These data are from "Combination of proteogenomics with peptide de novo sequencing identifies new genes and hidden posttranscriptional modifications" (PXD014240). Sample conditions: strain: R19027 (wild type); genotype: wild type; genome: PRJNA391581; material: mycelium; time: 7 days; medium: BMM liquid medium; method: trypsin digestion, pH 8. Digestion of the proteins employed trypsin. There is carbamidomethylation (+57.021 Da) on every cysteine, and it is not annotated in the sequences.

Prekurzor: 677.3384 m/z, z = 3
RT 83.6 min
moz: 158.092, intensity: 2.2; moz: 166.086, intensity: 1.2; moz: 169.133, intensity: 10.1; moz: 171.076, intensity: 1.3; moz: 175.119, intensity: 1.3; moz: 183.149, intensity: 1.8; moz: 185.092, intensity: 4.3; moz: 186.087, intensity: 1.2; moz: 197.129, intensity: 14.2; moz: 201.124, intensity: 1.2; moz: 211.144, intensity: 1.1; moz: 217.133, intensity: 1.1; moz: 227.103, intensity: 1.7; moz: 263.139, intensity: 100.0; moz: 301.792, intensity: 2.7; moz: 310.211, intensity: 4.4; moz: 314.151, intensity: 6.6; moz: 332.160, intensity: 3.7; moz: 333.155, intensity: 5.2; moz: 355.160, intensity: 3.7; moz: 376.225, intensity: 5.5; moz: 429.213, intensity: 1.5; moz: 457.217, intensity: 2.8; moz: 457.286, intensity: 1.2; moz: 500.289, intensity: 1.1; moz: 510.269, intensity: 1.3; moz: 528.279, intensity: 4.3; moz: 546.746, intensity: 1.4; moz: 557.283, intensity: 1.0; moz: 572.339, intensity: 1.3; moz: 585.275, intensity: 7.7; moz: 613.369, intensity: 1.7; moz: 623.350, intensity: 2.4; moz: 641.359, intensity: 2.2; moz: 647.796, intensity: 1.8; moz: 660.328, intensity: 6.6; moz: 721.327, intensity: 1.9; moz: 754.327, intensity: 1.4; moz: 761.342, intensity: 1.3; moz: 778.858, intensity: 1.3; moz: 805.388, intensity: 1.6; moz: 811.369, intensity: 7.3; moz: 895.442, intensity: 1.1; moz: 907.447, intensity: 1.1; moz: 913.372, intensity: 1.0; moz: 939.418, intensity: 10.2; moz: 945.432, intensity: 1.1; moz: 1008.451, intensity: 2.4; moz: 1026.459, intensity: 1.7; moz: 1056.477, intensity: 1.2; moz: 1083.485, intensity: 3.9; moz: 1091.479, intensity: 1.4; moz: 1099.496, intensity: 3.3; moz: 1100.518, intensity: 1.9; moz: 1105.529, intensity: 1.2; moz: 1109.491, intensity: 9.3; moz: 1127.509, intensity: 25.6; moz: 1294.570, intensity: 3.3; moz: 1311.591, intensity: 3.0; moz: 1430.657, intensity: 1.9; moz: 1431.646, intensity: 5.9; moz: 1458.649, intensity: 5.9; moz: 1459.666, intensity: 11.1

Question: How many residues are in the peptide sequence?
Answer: It has 18 residues.

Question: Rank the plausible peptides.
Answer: NADRQPEQSTPSFPVLPF (near certain)

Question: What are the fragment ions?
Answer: 166.086 = y1 +F, 263.139 = y2 +P, 376.225 = y3 +L, 572.339 = y5 +PV, 186.087 = b2 +NA, 457.217 = b4 +DR, 585.275 = b5 +Q, 811.369 = b7 +PE, 939.418 = b8 +Q, 1026.459 = b9 +S, 1127.509 = b10 +T, 1311.591 = b12 +PS, 1458.649 = b13 +F, 333.155 = b6-NH3^2, 1008.451 = b9-H2O, 1109.491 = b10-H2O, 1294.570 = b12-NH3, 721.327 = b13-NH3^2, 158.092 = a2, 1430.657 = a13, 169.133 = internal PV-CO, 183.149 = internal LP-CO, 185.092 = internal PS, 197.129 = internal PV, 211.144 = internal LP, 227.103 = internal PE, 310.211 = internal PVL, 314.151 = internal PSF-H2O, 332.160 = internal PSF, 355.160 = internal QPE, 429.213 = internal PSFP, 528.279 = internal PSFPV

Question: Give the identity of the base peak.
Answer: m/z 263.139 corresponds to y2, i.e. the last 2 residues (PF), charge 1+.

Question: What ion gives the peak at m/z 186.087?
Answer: Ion: b2. m/z: 186.087. Corresponds to the first 2 residues (NA), charge 1+.

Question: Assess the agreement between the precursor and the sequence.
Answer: Against the calculated m/z of 677.3374, the error is +1.4 ppm.

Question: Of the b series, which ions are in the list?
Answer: b2, b4, b5, b7, b8, b9, b10, b12 and b13.